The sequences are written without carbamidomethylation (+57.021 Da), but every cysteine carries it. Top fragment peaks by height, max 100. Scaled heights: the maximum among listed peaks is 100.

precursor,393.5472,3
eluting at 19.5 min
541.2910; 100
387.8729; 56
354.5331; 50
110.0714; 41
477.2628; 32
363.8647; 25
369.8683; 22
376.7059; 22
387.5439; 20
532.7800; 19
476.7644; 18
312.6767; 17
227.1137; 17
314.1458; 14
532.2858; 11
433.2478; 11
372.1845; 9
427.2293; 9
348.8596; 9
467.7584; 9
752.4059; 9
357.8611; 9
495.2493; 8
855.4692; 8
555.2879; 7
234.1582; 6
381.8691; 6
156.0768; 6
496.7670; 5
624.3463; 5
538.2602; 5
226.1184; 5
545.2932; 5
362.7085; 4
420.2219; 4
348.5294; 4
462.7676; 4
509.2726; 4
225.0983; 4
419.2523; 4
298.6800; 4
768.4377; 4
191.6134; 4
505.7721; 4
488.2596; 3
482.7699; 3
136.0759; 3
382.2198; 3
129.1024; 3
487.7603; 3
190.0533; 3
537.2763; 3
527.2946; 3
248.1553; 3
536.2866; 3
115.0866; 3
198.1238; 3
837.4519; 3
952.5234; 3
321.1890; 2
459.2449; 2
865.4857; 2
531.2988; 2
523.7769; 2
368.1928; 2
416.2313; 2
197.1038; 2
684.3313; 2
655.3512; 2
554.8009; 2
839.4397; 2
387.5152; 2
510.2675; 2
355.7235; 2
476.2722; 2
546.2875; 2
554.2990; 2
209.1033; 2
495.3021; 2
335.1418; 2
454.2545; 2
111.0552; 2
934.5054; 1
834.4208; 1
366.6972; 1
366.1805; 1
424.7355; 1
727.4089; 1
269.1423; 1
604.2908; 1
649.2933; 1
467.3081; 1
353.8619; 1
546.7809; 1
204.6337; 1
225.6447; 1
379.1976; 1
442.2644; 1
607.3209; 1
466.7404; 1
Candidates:
  PQRIEQISHA (prob. 0.99)
Modified residues: none | Molecular formula: C50H83N17O16 | Error: -0.5 ppm | Cleavages seen: 9 of 9 | Observed mass: 1177.620 Da | Residues whose order the peaks leave open: none
Matched peaks: 227.11: y2; 314.15: y3; 427.23: y4; 555.29: y5; 684.33: y6; 477.26: y8²⁺; 541.29: y9²⁺; 226.12: b2; 382.22: b3; 191.61: b3²⁺; 495.30: b4; 248.16: b4²⁺; 624.35: b5; 312.68: b5²⁺; 752.41: b6; 376.71: b6²⁺; 865.49: b7; 433.25: b7²⁺; 952.52: b8; 476.76: b8²⁺; 545.29: b9²⁺; 209.10: y2-H2O; 537.28: y5-H2O; 538.26: y5-NH3; 269.14: y5-H2O²⁺; 532.29: y9-H2O²⁺; 532.78: y9-NH3²⁺; 607.32: b5-NH3; 368.19: b6-NH3²⁺; 424.74: b7-NH3²⁺; 934.51: b8-H2O; 467.76: b8-H2O²⁺; 536.29: b9-H2O²⁺; 198.12: a2; 467.31: a4; 387.54: precursor-H2O³⁺; 387.87: precursor-NH3³⁺; 197.10: int. SH-CO; 225.10: int. SH; 527.29: int. QRIE; 110.07: H immonium

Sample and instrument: Sample conditions: run type: standard. MS2 fragmentation method: HCD. The peptides are synthetic standards.